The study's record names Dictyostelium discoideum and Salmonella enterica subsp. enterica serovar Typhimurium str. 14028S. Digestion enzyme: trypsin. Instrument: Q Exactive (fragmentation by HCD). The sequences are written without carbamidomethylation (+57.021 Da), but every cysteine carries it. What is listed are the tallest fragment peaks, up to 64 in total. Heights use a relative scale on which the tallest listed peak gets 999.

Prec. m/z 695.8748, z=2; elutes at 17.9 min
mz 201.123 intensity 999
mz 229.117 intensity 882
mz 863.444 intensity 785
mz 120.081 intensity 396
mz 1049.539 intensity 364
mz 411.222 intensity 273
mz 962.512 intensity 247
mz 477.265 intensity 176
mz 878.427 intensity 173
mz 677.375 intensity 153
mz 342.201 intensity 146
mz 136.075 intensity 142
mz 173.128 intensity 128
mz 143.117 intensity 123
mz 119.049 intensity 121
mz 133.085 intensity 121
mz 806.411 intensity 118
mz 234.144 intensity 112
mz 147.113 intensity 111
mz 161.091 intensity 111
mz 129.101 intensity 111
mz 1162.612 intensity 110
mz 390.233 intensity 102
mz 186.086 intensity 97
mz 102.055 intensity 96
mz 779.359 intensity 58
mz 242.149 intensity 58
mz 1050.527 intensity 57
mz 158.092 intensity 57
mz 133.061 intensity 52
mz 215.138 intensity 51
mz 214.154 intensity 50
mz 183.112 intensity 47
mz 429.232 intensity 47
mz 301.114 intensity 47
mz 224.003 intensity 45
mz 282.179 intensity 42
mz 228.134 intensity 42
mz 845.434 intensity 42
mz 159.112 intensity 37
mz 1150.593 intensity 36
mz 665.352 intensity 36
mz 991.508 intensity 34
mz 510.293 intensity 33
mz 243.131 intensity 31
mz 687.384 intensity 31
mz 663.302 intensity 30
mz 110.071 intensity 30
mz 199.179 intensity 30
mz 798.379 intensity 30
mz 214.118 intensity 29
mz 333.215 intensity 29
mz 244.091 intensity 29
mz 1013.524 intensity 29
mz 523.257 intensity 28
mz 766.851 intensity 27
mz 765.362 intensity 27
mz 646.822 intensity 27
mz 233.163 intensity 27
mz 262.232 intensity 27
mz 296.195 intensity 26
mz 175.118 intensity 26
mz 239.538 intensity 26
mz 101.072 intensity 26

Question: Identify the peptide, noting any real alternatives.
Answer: DILSVGESLSGVSK - 0.99

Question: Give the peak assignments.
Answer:
147.113: y1
234.144: y2
333.215: y3
390.233: y4
477.265: y5
677.375: y7
863.444: y9
962.512: y10
1049.539: y11
229.117: b2
342.201: b3
429.232: b4
129.101: y1-H2O
845.434: y9-H2O
411.222: b4-H2O
510.293: b5-H2O
201.123: a2
102.055: imm(E)